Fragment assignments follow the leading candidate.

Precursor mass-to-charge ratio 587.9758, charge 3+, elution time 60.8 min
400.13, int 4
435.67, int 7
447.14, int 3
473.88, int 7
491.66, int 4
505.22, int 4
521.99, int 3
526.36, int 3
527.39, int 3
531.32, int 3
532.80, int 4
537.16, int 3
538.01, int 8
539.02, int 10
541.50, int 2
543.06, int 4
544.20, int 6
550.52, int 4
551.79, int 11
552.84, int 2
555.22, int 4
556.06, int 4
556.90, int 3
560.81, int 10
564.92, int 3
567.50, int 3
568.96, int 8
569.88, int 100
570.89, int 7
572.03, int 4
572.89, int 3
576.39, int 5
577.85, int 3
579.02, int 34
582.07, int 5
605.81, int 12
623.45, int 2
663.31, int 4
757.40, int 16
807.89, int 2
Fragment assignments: 663.31 = y4 | 579.02 = b10^2 | 757.40 = b11^2 | 569.88 = b10-H2O^2
Matches: {"[TMT6plex]-QGQQQAGGDGK[TMT6plex]TE": "favoured"}
Precursor neutral mass: 1760.906 Da

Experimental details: The sample analysed here came from Rattus norvegicus. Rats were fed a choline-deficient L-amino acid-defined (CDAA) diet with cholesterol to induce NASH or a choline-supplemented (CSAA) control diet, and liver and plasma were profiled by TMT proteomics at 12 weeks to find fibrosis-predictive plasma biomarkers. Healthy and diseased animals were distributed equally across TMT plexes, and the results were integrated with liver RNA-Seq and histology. Protease used: trypsin. Recorded with CID fragmentation (instrument: Orbitrap Fusion Lumos). Fragments were measured at unit resolution, so match them within 0.5 m/z.